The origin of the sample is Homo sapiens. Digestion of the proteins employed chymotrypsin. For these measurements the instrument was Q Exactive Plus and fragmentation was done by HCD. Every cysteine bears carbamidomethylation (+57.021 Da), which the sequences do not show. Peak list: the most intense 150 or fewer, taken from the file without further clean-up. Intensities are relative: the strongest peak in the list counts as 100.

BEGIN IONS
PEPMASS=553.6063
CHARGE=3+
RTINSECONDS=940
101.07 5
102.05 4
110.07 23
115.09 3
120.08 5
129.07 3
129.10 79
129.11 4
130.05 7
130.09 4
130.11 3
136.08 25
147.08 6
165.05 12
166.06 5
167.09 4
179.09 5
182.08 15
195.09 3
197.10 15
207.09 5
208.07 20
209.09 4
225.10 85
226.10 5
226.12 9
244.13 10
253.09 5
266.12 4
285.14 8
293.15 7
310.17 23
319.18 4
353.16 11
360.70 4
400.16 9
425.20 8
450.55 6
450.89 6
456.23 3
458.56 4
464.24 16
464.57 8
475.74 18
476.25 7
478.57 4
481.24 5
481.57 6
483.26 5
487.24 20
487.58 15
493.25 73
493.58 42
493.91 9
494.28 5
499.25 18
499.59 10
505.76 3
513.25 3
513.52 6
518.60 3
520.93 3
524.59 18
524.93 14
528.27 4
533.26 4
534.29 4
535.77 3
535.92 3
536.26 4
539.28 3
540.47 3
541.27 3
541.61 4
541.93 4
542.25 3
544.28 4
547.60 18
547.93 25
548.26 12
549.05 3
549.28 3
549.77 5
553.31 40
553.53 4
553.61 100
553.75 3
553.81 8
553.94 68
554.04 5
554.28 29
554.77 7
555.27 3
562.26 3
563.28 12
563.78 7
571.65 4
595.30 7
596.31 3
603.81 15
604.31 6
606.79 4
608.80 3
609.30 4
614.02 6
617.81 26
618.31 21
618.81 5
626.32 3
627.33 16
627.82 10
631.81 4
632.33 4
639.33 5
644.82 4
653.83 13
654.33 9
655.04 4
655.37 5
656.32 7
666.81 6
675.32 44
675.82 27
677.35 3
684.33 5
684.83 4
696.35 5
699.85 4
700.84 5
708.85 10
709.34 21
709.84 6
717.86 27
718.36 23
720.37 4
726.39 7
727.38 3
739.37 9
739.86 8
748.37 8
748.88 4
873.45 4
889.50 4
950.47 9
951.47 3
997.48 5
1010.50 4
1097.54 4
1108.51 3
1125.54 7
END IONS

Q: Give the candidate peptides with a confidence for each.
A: SHQKRTPDFHDKY
Reliability: very strong, 99%

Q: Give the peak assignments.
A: y(1) 182.08; y(2) 310.17; y(3) 425.20; y(4) 562.26; y(5) 709.34; y(10)(2+) 653.83; y(11)(2+) 717.86; y(12)(3+) 524.59; b(2) 225.10; b(3) 353.16; b(4) 481.24; b(5)(2+) 319.18; b(8) 950.47; b(8)(2+) 475.74; b(9) 1097.54; b(9)(2+) 549.28; b(10)(2+) 617.81; b(11)(2+) 675.32; b(12)(2+) 739.37; y(2)-17 293.15; y(2)-17(2+) 147.08; y(10)-18(2+) 644.82; y(11)-18(2+) 708.85; b(2)-18 207.09; b(6)-18(2+) 360.70; b(10)-18(2+) 608.80; b(10)-17(2+) 609.30; b(11)-17(2+) 666.81; a(2) 197.10; precursor-18(3+) 547.60; precursor-17(3+) 547.93; precursor(3+) 553.61; DK internal 244.13; HD internal 253.09; HQ internal 266.12; FH internal 285.14; DFH internal 400.16; immonium Q 101.07; immonium H 110.07; immonium F 120.08; immonium R 129.11; immonium Y 136.08; b(2) 13C 226.10; b(8)(2+) 13C 476.25; y(12)(3+) 13C 524.93; precursor-17(3+) 13C 548.26; precursor(3+) 13C 553.94; b(10)(2+) 13C 618.31; b(10)(2+) 13C2 618.81; y(10)(2+) 13C 654.33; b(11)(2+) 13C 675.82; y(11)(2+) 13C 718.36; b(12)(2+) 13C 739.86